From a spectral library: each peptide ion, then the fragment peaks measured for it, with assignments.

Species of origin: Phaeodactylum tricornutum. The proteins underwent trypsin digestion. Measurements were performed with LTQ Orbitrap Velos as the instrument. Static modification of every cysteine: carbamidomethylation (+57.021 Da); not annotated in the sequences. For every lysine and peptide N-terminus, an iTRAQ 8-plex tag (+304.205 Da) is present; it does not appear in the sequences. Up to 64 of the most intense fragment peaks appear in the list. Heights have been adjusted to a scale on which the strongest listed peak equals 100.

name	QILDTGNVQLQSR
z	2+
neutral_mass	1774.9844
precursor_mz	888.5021
peak_mz	rel. int.	Annotation
101.0710	6	imm. Q
141.0940	11
143.1010	7
145.1080	13
147.1100	12
149.1160	4
157.0970	8
158.0910	6	y1-17
159.1040	8
161.1110	13
163.1100	5
175.1190	45	y1
201.1840	27
203.1830	15
205.1910	8
219.1940	18
221.1940	10
262.1500	6	y2
273.1170	5	internal TGN
305.2090	16
322.2380	6
373.1840	5	y3-17
388.2470	12
390.2080	7	y3
405.2750	14	a1
406.2580	9
432.2630	6
433.2680	100	b1
434.2770	6
503.2950	8	y4
518.3540	7	a2
546.3530	16	b2
614.3180	5	y5-17
631.3560	10	y5
659.4320	7	b3
730.4100	5	y6
774.4620	7	b4
813.3840	5
844.4750	5	y7
883.4210	5
901.4890	12	y8
958.4950	6
984.5120	5	y9-18
985.5020	5	y9-17
1002.5320	68	y9
1046.5880	9	b7
1117.5560	25	y10
1230.6450	33	y11
1240.6250	7
1265.6379	10
1266.6410	17
1267.6420	26
1324.6700	5
1343.7260	28	y12
1353.7140	15
1368.6960	6
1425.7150	4
1453.7820	9
1454.7510	18
1468.7300	9
1469.7340	28
1471.7810	38
1629.8621	5
1630.8640	6
//
Match probability: 0.99

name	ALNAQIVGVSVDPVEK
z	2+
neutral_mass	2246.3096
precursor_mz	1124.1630
peak_mz	rel. int.	Annotation
139.0860	7
141.0940	11
143.1010	15
145.1070	14
147.1090	10
149.1170	8
159.1050	6
169.1320	11	internal PV-28
175.1190	18
197.1280	9	internal PV
201.1840	39
203.1840	21
205.1900	12
219.1930	27
221.1930	12
223.2010	9
256.1300	7
302.1350	6	internal SVD
304.2280	9
305.2090	19	whole tag
314.1440	6	internal NAQ
344.1620	8
348.2540	12	a1
375.2400	5
376.2460	100	b1
408.1860	4
424.2880	5
426.1950	7
427.2300	6	internal LNAQ
451.3150	37	y1
452.2780	18
458.2720	5
461.3340	9	a2
489.3300	35	b2
525.2630	5
558.2950	6
565.3590	6
575.3730	5	a3
580.3560	21	y2
603.3740	58	b3
646.4150	8	a4
666.4120	4
674.4080	39	b4
691.4360	13
694.4040	16
765.4440	7
774.4780	17	a5
776.4770	75	y4
785.4390	5	b5-17
801.4730	5
802.4700	92	b5
887.5770	6
891.5110	6	y5
915.5540	37	b6
1014.6200	17	b7
1016.5510	5
1059.5560	6
1071.6390	18	b8
1079.5610	5
1105.5640	5
1170.7061	11	b9
1233.7140	5
1332.7800	6
1471.8300	9	b12
//
Match probability: 0.99

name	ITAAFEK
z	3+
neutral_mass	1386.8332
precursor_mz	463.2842
peak_mz	rel. int.	Annotation
102.0550	14	imm. E
129.1020	3
136.0760	3
139.0870	5
141.1000	6
143.1010	6
147.1090	5
149.1160	7
153.1080	8
161.1110	2
173.0920	6	internal TA
191.1180	16	internal AF-28
201.1840	17
203.1840	6
205.1900	8
215.1220	3
219.1130	6	internal AF
219.1940	25
221.1940	10
223.2010	11
226.1190	3	internal TAA-18
233.1300	3
244.1300	3	internal TAA
249.1230	17	internal FE-28
251.1690	19
258.1440	8
260.1740	3
277.1180	12	internal FE
286.6870	32
295.6920	5
304.2280	2
305.2080	24	whole tag
311.2070	3
331.2120	3
344.1630	5
364.2160	5	y3^2+
390.2980	8	a1
417.2900	2
418.2930	50	b1
450.3140	5
451.3140	100	y1
475.3130	8
501.3300	39	b2-18
519.3410	35	b2
546.3510	6
562.3410	20	y2-18
562.4150	3
572.3670	16	b3-18
579.3560	4
580.3570	72	y2
587.3140	6
589.3790	5
590.3780	82	b3
633.4180	9	a4
643.4000	2	b4-18
660.4110	6
661.4140	88	b4
727.4250	33	y3
757.4190	3
780.4880	3	a5
798.4610	8	y4
808.4840	11	b5
828.4500	3
869.4930	3	y5
//
Match probability: 0.99

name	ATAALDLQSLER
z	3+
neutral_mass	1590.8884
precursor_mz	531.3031
peak_mz	rel. int.	Annotation
101.0710	7	imm. Q
136.0750	3
141.1010	3
145.1070	4
153.1080	4
157.1330	8	internal AL-28
175.1190	28	y1
185.1280	6	internal AL
201.1230	17	internal SL
201.1830	3
219.1940	6
223.2010	3
229.1180	13	internal LD
230.1460	6
242.1490	3	internal LQ
265.6640	21
272.1710	4
274.6690	8
287.1340	6	y2-17
300.1540	7	internal ALD
304.1610	9	y2
305.2090	6	whole tag
307.6670	7	y5-18^2+
310.1890	9
324.2170	4
376.2470	27	b1
417.2450	9	y3
418.2940	10
433.2710	3
451.3110	8
459.2840	23	b2-18
477.2950	27	b2
486.2660	5	y4-18
504.2760	54	y4
520.3370	6	a3
522.3560	3
547.3320	3
548.3310	76	b3
553.6530	4
577.3480	3
586.6700	3
591.3740	8	a4
597.2990	3
601.3610	4	b4-18
614.3250	13	y5-18
615.3090	19	y5-17
618.3670	5
619.3680	100	b4
632.3360	65	y5
710.3780	4
727.4080	3	y6-18
732.4510	10	b5
745.4190	45	y6
830.4650	3
842.4340	6	y7-18
843.4210	8	y7-17
846.4790	5
847.4800	53	b6
860.4450	72	y7
879.5080	2
956.5230	2
960.5680	4	b7
973.5280	19	y8
1044.5730	7	y9
//
Match probability: 0.99